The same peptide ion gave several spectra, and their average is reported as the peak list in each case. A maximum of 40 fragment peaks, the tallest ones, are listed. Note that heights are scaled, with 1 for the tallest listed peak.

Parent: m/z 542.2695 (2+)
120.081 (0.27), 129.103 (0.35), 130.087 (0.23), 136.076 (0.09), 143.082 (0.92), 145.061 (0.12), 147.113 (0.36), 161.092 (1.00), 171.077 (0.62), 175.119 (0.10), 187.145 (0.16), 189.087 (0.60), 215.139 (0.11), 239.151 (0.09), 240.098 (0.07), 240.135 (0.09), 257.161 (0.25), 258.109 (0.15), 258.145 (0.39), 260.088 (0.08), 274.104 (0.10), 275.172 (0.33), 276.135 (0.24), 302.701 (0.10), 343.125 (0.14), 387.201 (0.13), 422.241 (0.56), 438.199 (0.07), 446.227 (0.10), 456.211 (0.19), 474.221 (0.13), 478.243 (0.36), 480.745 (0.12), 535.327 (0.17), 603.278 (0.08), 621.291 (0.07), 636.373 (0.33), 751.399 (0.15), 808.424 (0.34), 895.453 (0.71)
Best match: STSGDTLFQK
Conf.: 99%
Molecular formula: C46H74N12O18 | Calculated mass: 1082.5244 Da | Cleavages seen: 8 of 9 | Protein match: Long-chain fatty acid transport protein (fadL, P10384)
Ions assigned: F immonium (120.081); y1-H2O (129.103); y1-NH3 (130.087); int(SG) (145.061); y1 (147.113); a2 (161.092); b2-H2O (171.077); int(TL-CO) (187.145); b2 (189.087); int(TL) (215.139); y2-H2O (257.161); b3-H2O (258.109); y2-NH3 (258.145); int(SGD) (260.088); int(GDT) (274.104); y2 (275.172); int(FQ) (276.135); y3 (422.241); y4 (535.327); y5 (636.373); y6 (751.399); y7 (808.424); y8 (895.453)

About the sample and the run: Species of origin: Escherichia coli. Acquired with HCD fragmentation.